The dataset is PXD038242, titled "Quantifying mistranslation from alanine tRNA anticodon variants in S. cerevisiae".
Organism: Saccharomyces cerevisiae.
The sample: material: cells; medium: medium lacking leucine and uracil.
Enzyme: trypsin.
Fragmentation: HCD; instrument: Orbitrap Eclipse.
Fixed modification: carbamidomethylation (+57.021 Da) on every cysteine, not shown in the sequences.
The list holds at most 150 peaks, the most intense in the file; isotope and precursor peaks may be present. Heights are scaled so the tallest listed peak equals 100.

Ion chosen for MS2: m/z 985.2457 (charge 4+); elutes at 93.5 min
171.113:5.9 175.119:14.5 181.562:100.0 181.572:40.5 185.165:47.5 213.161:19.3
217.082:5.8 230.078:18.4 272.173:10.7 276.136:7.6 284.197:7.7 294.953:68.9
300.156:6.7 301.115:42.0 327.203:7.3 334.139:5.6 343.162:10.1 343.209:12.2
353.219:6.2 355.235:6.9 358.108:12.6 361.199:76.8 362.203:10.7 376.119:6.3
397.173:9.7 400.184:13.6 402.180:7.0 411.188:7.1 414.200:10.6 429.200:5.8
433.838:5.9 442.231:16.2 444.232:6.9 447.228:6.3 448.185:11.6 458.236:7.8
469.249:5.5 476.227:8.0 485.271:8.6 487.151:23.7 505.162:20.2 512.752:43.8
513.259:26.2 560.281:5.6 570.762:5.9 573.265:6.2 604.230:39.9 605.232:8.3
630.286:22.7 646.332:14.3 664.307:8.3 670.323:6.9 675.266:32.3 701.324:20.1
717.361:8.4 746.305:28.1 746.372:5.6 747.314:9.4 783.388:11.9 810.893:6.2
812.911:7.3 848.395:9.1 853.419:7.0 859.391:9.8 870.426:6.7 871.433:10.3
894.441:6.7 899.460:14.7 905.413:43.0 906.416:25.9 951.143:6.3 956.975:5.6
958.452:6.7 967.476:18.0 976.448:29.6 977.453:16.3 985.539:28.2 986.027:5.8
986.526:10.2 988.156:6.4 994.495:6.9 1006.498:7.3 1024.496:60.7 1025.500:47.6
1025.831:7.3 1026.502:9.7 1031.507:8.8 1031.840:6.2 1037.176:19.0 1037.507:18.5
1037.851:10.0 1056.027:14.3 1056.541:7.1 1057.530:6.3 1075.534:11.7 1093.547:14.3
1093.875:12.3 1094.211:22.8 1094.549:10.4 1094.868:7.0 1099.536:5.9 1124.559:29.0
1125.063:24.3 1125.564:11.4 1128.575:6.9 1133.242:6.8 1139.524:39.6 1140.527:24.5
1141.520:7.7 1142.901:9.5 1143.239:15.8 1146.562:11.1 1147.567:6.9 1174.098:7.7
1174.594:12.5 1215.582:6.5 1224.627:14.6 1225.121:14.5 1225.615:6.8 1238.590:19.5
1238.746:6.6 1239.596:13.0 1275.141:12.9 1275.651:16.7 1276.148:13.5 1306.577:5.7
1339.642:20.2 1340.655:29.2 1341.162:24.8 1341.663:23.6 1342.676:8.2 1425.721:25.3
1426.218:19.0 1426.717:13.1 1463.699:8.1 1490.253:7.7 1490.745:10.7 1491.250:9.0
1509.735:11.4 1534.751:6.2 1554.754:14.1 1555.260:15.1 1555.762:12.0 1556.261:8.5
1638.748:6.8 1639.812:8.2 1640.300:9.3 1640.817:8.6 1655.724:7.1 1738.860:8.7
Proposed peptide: VINDAFGIEEGLMTTVHSLTATQK[Acetyl]TVDGPSHK[Acetyl]DWR
Chance of being right: 0.85
Not ruled out: none in contention
Modified residues: acetylation on K24 and acetylation on K32 | Elemental formula: C172H269N47O57S | Calculated mass: 3936.9316 Da | Mass error: +5.6 ppm | Intensity explained: 53% | Cleavages seen: 27 of 34 | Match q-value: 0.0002 | From protein: Glyceraldehyde-3-phosphate dehydrogenase 3 (TDH3, P00359) | Location: 161-195 | Taxon: Saccharomyces cerevisiae | Precursor neutral mass: 3936.954 Da
Ion assignments:
175.119 y1
361.199 y2
476.227 y3
646.332 y4
783.388 y5
870.426 y6
967.476 y7
1024.496 y8
512.752 y8^2
1139.524 y9
1238.590 y10
1339.642 y11
670.323 y11^2
1509.735 y12
1738.860 y14
1056.027 y18^2
1124.559 y19^2
1174.098 y20^2
1224.627 y21^2
1275.141 y22^2
1340.655 y23^2
1425.721 y25^2
1490.253 y26^2
1554.754 y27^2
1639.812 y29^2
1093.547 y29^3
213.161 b2
327.203 b3
442.231 b4
717.361 b7
1534.751 b29^2
1006.498 y8-H2O
746.372 y12-H2O^2
810.893 y13-NH3^2
185.165 a2
171.113 internal-GI
230.078 internal-ND
276.136 internal-AFG
300.156 internal-GIE
301.115 internal-NDA
334.139 internal-DAF
343.162 internal-IND
414.200 internal-INDA
429.200 internal-GIEE
447.228 internal-FGIE
448.185 internal-NDAF
362.203 y2 13C
513.259 y8^2 13C
1025.500 y8 13C
1026.502 y8 13C2
1093.875 y29^3 13C
1094.211 y29^3 13C2
1094.549 y29^3 13C3
1125.063 y19^2 13C
1125.564 y19^2 13C2
1140.527 y9 13C
1174.594 y20^2 13C
1225.121 y21^2 13C
1225.615 y21^2 13C2
1239.596 y10 13C
1275.651 y22^2 13C
1276.148 y22^2 13C2
1341.162 y23^2 13C
1341.663 y23^2 13C2
1426.218 y25^2 13C
1426.717 y25^2 13C2
1490.745 y26^2 13C
1491.250 y26^2 13C2
1555.260 y27^2 13C
1555.762 y27^2 13C2
1556.261 y27^2 13C3